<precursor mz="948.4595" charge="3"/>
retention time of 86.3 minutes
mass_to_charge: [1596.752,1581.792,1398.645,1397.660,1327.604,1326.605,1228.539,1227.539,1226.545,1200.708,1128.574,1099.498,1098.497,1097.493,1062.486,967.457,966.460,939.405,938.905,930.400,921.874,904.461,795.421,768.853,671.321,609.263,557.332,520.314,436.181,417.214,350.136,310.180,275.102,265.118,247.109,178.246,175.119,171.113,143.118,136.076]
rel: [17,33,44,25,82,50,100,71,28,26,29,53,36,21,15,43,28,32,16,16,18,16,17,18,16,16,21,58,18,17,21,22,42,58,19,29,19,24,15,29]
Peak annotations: immonium Y at 136.076, a2 at 265.118, b2-H2O at 275.102, y2 at 310.180, b3 at 350.136, y4 at 520.314, b10 at 1099.498, y9 at 1128.574, y13 at 1581.792
What it could be:
1. EYGLEGIEAHYPNEIN(deam)EHNLPLYK, probability 0.40
2. EYGLEGIEAHYPNEINEHN(deam)LPLYK, probability 0.35
Localization is not certain.

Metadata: The sample was obtained from Moorella thermoacetica ATCC 39073. Recorded for this sample: strain: ATCC 39073. Protease used: trypsin. For these measurements the instrument was Orbitrap Fusion Lumos and fragmentation was done by HCD.